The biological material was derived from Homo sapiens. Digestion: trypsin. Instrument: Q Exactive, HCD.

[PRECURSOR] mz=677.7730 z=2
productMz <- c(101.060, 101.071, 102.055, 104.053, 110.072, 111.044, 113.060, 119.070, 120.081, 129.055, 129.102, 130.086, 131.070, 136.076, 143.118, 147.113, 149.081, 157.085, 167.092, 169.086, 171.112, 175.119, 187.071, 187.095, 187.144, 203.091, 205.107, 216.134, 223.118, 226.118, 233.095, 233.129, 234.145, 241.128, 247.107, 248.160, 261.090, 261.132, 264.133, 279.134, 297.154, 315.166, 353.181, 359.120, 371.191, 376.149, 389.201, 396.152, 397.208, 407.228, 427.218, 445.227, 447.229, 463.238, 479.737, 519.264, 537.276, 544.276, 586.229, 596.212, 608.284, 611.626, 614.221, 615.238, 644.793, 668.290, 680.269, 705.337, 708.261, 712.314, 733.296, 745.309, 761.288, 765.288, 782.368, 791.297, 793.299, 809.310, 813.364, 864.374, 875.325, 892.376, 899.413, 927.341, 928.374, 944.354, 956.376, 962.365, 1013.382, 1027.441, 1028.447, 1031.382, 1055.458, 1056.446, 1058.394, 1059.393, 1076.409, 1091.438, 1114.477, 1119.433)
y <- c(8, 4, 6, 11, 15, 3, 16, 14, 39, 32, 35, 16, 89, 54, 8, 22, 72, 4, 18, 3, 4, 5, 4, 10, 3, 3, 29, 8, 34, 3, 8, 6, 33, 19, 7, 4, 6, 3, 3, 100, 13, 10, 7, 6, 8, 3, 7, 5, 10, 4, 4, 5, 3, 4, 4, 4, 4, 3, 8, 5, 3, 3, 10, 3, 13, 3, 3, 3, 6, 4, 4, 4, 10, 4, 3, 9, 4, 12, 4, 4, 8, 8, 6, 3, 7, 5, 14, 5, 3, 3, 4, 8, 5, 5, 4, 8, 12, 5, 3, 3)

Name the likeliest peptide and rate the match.
MEESHFNSNPY
Estimated confidence: 0.99
Competing matches: none

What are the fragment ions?
imm(E) (102.06), imm(M) (104.05), imm(H) (110.07), imm(F) (120.08), imm(Y) (136.08), a2 (233.10), b2 (261.09), y2 (279.13), y3-NH3 (376.15), a5 (586.23), b5-H2O (596.21), b5 (614.22), a6 (733.30), b6 (761.29), b7 (875.33), b8-H2O (944.35), b8 (962.37), b9-H2O (1058.39), b9 (1076.41)